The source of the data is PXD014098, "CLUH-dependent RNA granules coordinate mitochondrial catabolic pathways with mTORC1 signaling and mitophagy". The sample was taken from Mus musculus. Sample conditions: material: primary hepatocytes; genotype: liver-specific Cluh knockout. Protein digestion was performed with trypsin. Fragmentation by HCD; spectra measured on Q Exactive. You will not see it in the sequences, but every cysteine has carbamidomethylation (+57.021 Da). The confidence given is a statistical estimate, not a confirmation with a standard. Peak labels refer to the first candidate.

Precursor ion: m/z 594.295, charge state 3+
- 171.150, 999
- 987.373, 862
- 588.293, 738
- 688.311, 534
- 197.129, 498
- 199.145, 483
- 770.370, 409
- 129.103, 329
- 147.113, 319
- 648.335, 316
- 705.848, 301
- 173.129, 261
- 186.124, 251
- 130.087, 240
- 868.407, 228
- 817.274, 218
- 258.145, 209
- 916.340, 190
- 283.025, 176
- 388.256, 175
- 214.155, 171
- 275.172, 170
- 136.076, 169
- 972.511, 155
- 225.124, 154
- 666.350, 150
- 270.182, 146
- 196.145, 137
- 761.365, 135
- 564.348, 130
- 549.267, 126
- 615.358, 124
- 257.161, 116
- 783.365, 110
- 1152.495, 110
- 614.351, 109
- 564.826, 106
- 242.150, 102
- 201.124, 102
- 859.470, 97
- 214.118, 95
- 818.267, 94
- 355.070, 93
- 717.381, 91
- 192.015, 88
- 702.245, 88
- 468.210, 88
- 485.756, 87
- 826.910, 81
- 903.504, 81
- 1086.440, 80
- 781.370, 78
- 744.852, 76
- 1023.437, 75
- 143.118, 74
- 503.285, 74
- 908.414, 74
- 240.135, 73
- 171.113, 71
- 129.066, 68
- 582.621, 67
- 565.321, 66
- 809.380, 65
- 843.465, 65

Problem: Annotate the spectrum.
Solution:
mz,ion
129.103,y1-H2O
130.087,y1-NH3
136.076,Y immonium
147.113,y1
173.129,int(LS-CO)
201.124,int(LS)
214.155,a2
225.124,b2-NH3
242.150,b2
257.161,y2-H2O
258.145,y2-NH3
275.172,y2
388.256,y3
468.210,b4-H2O
503.285,y4
549.267,b10-H2O++
588.293,p-H2O+++
648.335,y11++
666.350,y5
688.311,b12-H2O++
705.848,y12++
744.852,b13-H2O++
761.365,y13-H2O++
770.370,y13++
781.370,y6
783.365,b7-NH3
809.380,b14-NH3++
826.910,y14++
868.407,y7

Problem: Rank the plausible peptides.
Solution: QLEDGRTLSDYN[Deamidated]IQK
Estimated confidence: 0.99

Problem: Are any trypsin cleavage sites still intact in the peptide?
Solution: 1 skipped, after R6.

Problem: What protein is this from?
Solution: Ubiquitin-ribosomal protein eS31 fusion protein (Rps27a, P62983), residues 49 to 63; the same sequence is also encoded elsewhere (other genes: 6).

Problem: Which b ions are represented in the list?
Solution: b2.